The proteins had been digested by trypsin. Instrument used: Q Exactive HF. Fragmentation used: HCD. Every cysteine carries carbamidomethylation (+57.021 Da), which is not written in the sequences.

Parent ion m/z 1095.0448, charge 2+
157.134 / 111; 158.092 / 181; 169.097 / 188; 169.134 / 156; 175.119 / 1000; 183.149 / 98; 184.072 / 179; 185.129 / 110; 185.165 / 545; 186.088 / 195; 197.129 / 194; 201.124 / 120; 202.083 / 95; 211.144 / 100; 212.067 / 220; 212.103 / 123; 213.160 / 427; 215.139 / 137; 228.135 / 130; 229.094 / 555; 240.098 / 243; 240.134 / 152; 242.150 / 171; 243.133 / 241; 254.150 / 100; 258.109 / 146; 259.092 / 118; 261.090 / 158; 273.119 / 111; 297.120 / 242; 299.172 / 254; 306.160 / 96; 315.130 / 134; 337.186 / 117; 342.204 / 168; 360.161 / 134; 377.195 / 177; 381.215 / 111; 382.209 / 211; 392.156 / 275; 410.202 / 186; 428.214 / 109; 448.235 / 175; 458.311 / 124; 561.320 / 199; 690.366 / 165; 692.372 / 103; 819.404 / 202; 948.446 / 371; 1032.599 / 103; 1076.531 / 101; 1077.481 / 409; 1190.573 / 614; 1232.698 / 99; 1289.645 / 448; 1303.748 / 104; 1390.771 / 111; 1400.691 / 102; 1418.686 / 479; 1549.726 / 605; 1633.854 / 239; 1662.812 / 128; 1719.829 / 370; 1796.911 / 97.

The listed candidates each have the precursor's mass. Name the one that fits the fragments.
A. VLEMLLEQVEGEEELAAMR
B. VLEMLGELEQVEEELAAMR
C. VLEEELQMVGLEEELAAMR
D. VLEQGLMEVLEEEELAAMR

Final answer: D, VLEQGLMEVLEEEELAAMR. Totals of matched b and y ions: 10 for A, 10 for B, 10 for C and 17 for D.

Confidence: 99%
Peaks accounted for: 157.13: internal LA-CO, 158.09: y1-NH3, 175.12: y1, 185.13: internal LA, 185.17: a2, 186.09: internal QG, 213.16: b2, 215.14: internal LE-CO, 240.10: internal EQ-H2O, 243.13: internal LE, 258.11: internal EQ, 259.09: internal EE, 261.09: internal ME, 297.12: internal EQG-H2O, 299.17: internal QGL, 306.16: y2, 315.13: internal EQG, 342.20: b3, 360.16: internal MEV, 377.20: y3, 428.21: internal LEQG, 448.24: y4, 561.32: y5, 690.37: y6, 819.40: y7, 948.45: y8, 1077.48: y9, 1190.57: y10, 1289.65: y11, 1418.69: y12, 1549.73: y13, 1662.81: y14, 1719.83: y15